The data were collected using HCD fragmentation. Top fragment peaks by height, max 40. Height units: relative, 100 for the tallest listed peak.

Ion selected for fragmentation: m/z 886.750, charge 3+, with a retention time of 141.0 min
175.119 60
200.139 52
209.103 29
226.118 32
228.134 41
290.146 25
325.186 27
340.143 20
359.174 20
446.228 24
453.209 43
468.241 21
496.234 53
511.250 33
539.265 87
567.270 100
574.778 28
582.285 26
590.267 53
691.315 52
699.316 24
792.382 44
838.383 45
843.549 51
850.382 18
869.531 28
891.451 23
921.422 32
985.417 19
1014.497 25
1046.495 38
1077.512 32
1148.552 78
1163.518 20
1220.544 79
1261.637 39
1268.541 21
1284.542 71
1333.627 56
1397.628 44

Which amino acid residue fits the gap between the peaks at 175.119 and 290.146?
Between the peaks lies a gap of 115.027, matching aspartate (D), for which the residue mass is 115.027.

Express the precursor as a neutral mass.
With 1.00728 as the proton mass, (m/z − 1.00728) × 3 = 2657.228 Da.

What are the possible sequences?
NLMHAPQVADAILGNQM[Oxidation]FTHYDR
Match confidence: 0.99

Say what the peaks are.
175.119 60 y1
200.139 52 a2
209.103 29 int(HA)
226.118 32 int(PQ)
228.134 41 b2
290.146 25 y2
325.186 27 int(PQV)
340.143 20 int(MHA)
359.174 20 b3
446.228 24 b8++
453.209 43 y3
468.241 21 a4
496.234 53 b4
511.250 33 int(PQVAD)
539.265 87 b10++
567.270 100 b5
574.778 28 b11++
582.285 26 int(PQVADA)
590.267 53 y4
691.315 52 y5
699.316 24 y11++
792.382 44 b7
838.383 45 y6
843.549 51 unknown
850.382 18 unknown
869.531 28 unknown
891.451 23 b8
921.422 32 y7-CH4SO
985.417 19 y7
1014.497 25 y18-CH4SO++
1046.495 38 y18++
1077.512 32 b10
1148.552 78 b11
1163.518 20 y9-CH4SO
1220.544 79 y10-CH4SO
1261.637 39 b12
1268.541 21 unknown
1284.542 71 y10
1333.627 56 y11-CH4SO
1397.628 44 y11